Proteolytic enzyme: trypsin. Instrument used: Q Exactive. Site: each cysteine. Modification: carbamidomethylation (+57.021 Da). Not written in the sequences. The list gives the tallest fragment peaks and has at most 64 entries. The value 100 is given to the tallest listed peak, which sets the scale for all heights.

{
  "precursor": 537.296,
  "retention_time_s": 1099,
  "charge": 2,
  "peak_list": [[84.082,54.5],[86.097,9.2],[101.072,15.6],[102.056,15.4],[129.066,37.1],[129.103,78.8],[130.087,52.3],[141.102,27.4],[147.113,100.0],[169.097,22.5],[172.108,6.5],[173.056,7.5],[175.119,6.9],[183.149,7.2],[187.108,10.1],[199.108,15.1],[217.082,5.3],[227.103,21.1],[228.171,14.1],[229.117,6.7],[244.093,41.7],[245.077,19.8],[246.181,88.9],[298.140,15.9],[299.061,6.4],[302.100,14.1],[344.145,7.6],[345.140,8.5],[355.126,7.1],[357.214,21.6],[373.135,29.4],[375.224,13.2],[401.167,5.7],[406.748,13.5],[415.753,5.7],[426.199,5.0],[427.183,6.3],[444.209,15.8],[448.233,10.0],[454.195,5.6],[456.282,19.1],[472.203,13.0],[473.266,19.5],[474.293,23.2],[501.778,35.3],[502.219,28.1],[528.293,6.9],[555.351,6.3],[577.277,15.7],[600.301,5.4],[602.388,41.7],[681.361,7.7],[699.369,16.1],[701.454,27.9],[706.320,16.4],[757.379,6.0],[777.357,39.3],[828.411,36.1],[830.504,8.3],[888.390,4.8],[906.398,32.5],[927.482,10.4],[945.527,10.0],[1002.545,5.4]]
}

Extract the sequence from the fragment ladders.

Charge 2+ and m/z 537.296 put the neutral mass of the precursor at 1072.577 Da.

Start at 19.018 (water plus a proton) and follow the y series from the C-terminus:
y1 147.113: +128.095 = K
y2 246.181: +99.068 = V
y3 375.224: +129.043 = E
y4 474.293: +99.069 = V
y5 602.388: +128.095 = K
y6 701.454: +99.066 = V
y7 830.504: +129.050 = E
y8 945.527: +115.023 = D
y9 1002.545: +57.018 = G
Whole peptide (MH+) minus the last y ion: 71.04 = A

b ladder, starting at 1.007 for a proton, read from the N-terminus:
b ion 129.066: +128.059 = possibly Q, or A + G
b ion 244.093: +115.027 = D
b ion 373.135: +129.042 = E
b ion 472.203: +99.068 = V
b ion 600.301: +128.098 = K
b ion 699.369: +99.068 = V
b ion 828.411: +129.042 = E
b ion 927.482: +99.071 = V
Beyond the last b ion, up to the whole peptide (MH+, less water): 128.09 = K

Match: AGDEVKVEVK, calculated mass 1072.576 Da.

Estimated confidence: 0.99
Peak labels: 147.113 [y1]; 246.181 [y2]; 375.224 [y3]; 474.293 [y4]; 602.388 [y5]; 701.454 [y6]; 830.504 [y7]; 415.753 [y7^2+]; 945.527 [y8]; 473.266 [y8^2+]; 1002.545 [y9]; 501.778 [y9^2+]; 129.066 [b2]; 244.093 [b3]; 373.135 [b4]; 472.203 [b5]; 600.301 [b6]; 699.369 [b7]; 828.411 [b8]; 927.482 [b9]; 129.103 [y1-H2O]; 130.087 [y1-NH3]; 228.171 [y2-H2O]; 357.214 [y3-H2O]; 456.282 [y4-H2O]; 406.748 [y7-H2O^2+]; 355.126 [b4-H2O]; 454.195 [b5-H2O]; 681.361 [b7-H2O]; 101.072 [a2]; 345.140 [a4]; 444.209 [a5]; 528.293 [precursor-H2O^2+]; 173.056 [internal-GD]; 217.082 [internal-DE-CO]; 229.117 [internal-EV]; 245.077 [internal-DE]; 302.100 [internal-GDE]; 344.145 [internal-DEV]; 401.167 [internal-GDEV]; 84.082 [imm K-NH3]; 102.056 [imm E]
Apparently also in the isolation window: APEAEEAMAR (2+), giving 169.097 [b2]; 175.119 [y1]; 298.140 [b3]; 448.233 [y4]; 577.277 [y5]; 706.320 [y6]; 777.357 [y7]; 906.398 [y8]